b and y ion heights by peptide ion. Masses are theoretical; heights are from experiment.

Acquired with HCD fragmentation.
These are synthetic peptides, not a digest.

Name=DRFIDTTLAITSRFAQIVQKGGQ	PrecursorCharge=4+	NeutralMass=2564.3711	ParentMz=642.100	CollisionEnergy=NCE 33
idx	mass/charge	I	ion
1	147.076	22	y1
2	261.119	4	y3
3	272.135	1	b2
4	308.674	5	y6++
5	365.216	2	y7++
6	374.685	2	b6++
7	389.214	26	y4
8	419.204	2	b3
9	425.209	5	b7++
10	429.246	1	y8++
11	481.751	10	b8++
12	517.269	33	b9++
13	517.273	33	y5
14	532.288	5	b4
15	616.341	31	y6
16	616.349	31	y11++
17	624.335	4	b11++
18	647.315	15	b5
19	659.865	32	y12++
20	710.389	100	y13++
21	729.425	13	y7
22	745.902	4	b13++
23	748.362	11	b6
24	766.931	72	y14++
25	802.449	74	y15++
26	819.436	3	b14++
27	849.410	46	b7
28	854.954	12	b15++
29	857.484	3	y8
30	858.991	11	y16++
31	918.984	27	b16++
32	962.494	18	b8
33	975.526	7	b17++
34	1033.531	23	b9
35	1146.615	2	b10

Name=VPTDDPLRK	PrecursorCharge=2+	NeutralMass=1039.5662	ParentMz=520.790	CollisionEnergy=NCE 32
idx	mass/charge	I	ion
1	147.113	4	y1
2	197.128	7	b2
3	257.179	1	y4++
4	298.176	1	b3
5	303.214	1	y2
6	314.692	1	y5++
7	372.206	1	y6++
8	413.203	2	b4
9	422.730	6	y7++
10	471.256	100	y8++
11	513.351	38	y4
12	528.230	4	b5
13	628.378	10	y5
14	743.405	13	y6
15	844.452	27	y7
16	941.505	9	y8

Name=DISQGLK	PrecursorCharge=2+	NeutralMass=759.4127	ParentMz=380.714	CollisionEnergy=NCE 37
idx	mass/charge	I	ion
1	147.113	69	y1
2	229.118	8	b2
3	260.197	19	y2
4	317.218	72	y3
5	445.277	8	y4
6	532.309	100	y5
7	645.393	1	y6

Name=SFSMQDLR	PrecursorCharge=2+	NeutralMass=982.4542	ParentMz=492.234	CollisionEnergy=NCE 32
idx	mass/charge	I	ion
1	175.119	9	y1
2	235.108	23	b2
3	266.148	1	y4++
4	288.203	45	y2
5	322.140	7	b3
6	331.668	2	y5++
7	375.184	1	y6++
8	403.230	8	y3
9	448.718	1	y7++
10	531.289	21	y4
11	662.329	19	y5
12	749.361	100	y6
13	896.429	1	y7

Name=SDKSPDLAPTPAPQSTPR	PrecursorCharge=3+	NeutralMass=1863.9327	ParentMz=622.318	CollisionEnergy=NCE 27
idx	mass/charge	I	ion
1	203.066	2	b2
2	272.172	2	y2
3	331.161	3	b3
4	343.185	62	y6++
5	372.182	4	b7++
6	373.219	1	y3
7	378.704	2	y7++
8	407.701	9	b8++
9	418.193	5	b4
10	427.230	78	y8++
11	456.227	8	b9++
12	460.251	5	y4
13	477.754	5	y9++
14	506.751	6	b10++
15	526.280	48	y10++
16	561.799	5	y11++
17	588.310	3	y5
18	590.796	5	b12++
19	630.273	9	b6
20	685.363	59	y6
21	724.381	1	y14++
22	743.357	22	b7
23	756.400	11	y7
24	797.391	6	b16++
25	814.394	82	b8
26	853.453	100	y8
27	954.500	9	y9
28	1012.495	20	b10
29	1051.553	29	y10
30	1180.584	7	b12

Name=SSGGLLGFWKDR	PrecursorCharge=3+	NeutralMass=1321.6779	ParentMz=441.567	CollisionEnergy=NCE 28
idx	mass/charge	I	ion
1	175.071	22	b2
2	175.119	10	y1
3	209.624	1	y3++
4	289.114	1	b4
5	290.146	3	y2
6	302.664	2	y4++
7	376.198	4	y5++
8	402.198	1	b5
9	404.709	17	y6++
10	418.241	8	y3
11	461.251	31	y7++
12	517.793	8	y8++
13	546.303	23	y9++
14	574.814	100	y10++
15	604.320	16	y4
16	618.330	29	y11++
17	751.389	10	y5
18	808.410	48	y6
19	921.494	14	y7
20	1034.578	1	y8

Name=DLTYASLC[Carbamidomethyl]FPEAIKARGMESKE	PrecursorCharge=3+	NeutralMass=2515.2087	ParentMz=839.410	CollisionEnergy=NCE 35
idx	mass/charge	I	ion
1	148.060	10	y1
2	229.118	100	b2
3	276.155	15	y2
4	330.166	78	b3
5	363.187	17	y3
6	492.230	5	y4
7	493.229	6	b4
8	518.266	8	y9++
9	564.266	7	b5
10	610.327	7	y11++
11	623.271	1	y5
12	651.298	2	b6
13	674.848	3	y12++
14	680.292	5	y6
15	723.375	96	y13++
16	796.909	36	y14++
17	836.393	7	y7
18	876.924	45	y15++
19	907.430	21	y8
20	933.466	20	y16++
21	976.982	50	y17++
22	1012.501	46	y18++
23	1013.000	41	b18++
24	1035.525	24	y9
25	1094.032	17	y19++
26	1144.556	13	y20++
27	1148.609	13	y10
28	1219.646	13	y11
29	1348.689	6	y12
30	1445.742	25	y13

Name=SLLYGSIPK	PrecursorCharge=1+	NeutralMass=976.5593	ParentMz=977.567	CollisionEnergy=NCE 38
idx	mass/charge	I	ion
1	147.113	21	y1
2	201.123	100	b2
3	244.166	97	y2
4	314.207	57	b3
5	357.250	7	y3
6	444.282	2	y4
7	477.271	5	b4
8	501.303	5	y5
9	534.292	3	b5
10	621.324	4	b6
11	664.366	2	y6

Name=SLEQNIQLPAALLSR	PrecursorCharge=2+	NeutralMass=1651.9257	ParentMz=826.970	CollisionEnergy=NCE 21
idx	mass/charge	I	ion
1	175.119	2	y1
2	201.123	4	b2
3	262.151	12	y2
4	330.166	4	b3
5	375.235	15	y3
6	458.225	8	b4
7	488.319	9	y4
8	559.356	4	y5
9	572.267	14	b5
10	630.393	2	y6
11	662.391	17	y12++
12	685.352	37	b6
13	726.912	13	y13++
14	727.446	100	y7
15	813.410	14	b7
16	840.530	36	y8
17	926.494	34	b8
18	968.589	71	y9
19	1023.547	1	b9
20	1081.673	16	y10
21	1094.584	2	b10
22	1165.621	3	b11
23	1195.716	13	y11
24	1278.705	5	b12
25	1323.774	3	y12
26	1391.789	3	b13
27	1452.817	1	y13
28	1478.821	1	b14

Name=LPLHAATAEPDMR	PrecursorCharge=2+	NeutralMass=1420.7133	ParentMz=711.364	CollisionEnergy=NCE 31
idx	mass/charge	I	ion
1	175.119	18	y1
2	211.144	17	b2
3	306.159	100	y2
4	461.287	14	b4
5	518.239	21	y4
6	532.324	15	b5
7	549.753	70	y10++
8	654.822	33	y12++
9	718.319	15	y6
10	819.367	20	y7
11	890.404	57	y8
12	961.441	78	y9
13	1098.500	29	y10
14	1116.568	18	b11
15	1211.584	16	y11

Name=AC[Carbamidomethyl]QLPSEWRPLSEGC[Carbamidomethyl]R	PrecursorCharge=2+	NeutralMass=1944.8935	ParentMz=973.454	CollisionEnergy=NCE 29
idx	mass/charge	I	ion
1	175.119	58	y1
2	232.075	31	b2
3	360.134	94	b3
4	392.171	91	y3
5	473.218	26	b4
6	580.785	100	y9++
7	737.349	27	y12++
8	793.891	16	y13++
9	818.383	78	y7
10	1128.526	30	b9
11	1554.737	35	b13

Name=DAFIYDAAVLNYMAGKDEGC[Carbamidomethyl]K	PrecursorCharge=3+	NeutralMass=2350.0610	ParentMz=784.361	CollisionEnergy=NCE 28
idx	mass/charge	I	ion
1	147.113	11	y1
2	187.071	8	b2
3	307.143	5	y2
4	334.140	18	b3
5	364.165	11	y3
6	447.224	10	b4
7	493.208	16	y4
8	498.218	8	y9++
9	608.234	8	y5
10	610.287	5	b5
11	636.771	9	y11++
12	693.313	22	y12++
13	725.314	4	b6
14	736.329	4	y6
15	742.847	26	y13++
16	778.366	53	y14++
17	793.351	22	y7
18	813.884	38	y15++
19	864.388	27	y8
20	871.398	75	y16++
21	952.930	100	y17++
22	995.428	21	y9
23	1158.492	14	y10
24	1272.535	23	y11
25	1385.619	25	y12
26	1484.687	5	y13

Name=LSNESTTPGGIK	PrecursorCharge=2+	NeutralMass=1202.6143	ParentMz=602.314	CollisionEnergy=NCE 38
idx	mass/charge	I	ion
1	147.113	9	y1
2	201.123	9	b2
3	260.197	3	y2
4	315.166	3	b3
5	317.218	6	y3
6	374.240	7	y4
7	471.293	100	y5
8	572.340	20	y6
9	673.388	19	y7
10	760.420	35	y8
11	889.463	10	y9
12	1003.505	7	y10
13	1090.537	8	y11

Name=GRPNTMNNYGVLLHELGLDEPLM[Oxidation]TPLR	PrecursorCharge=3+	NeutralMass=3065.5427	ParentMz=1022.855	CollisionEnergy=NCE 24
idx	mass/charge	I	ion
1	175.119	9	y1
2	214.130	10	b2
3	385.256	12	y3
4	486.303	8	y4
5	553.246	3	b10++
6	602.780	11	b11++
7	659.322	14	b12++
8	715.864	9	b13++
9	784.394	49	b14++
10	818.922	41	y14++
11	843.476	42	y7
12	848.915	100	b15++
13	875.464	12	y15++
14	905.457	77	b16++
15	932.006	7	y16++
16	933.968	40	b17++
17	972.518	46	y8
18	981.540	8	y17++
19	990.510	49	b18++
20	1048.023	64	b19++
21	1087.545	35	y9
22	1105.484	7	b10
23	1112.544	42	b20++
24	1200.629	12	y10
25	1204.553	17	b11
26	1257.651	46	y11
27	1291.130	4	b23++
28	1317.637	13	b12
29	1370.735	32	y12
30	1427.217	7	y25++
31	1430.721	30	b13
32	1499.777	19	y13
33	1636.836	13	y14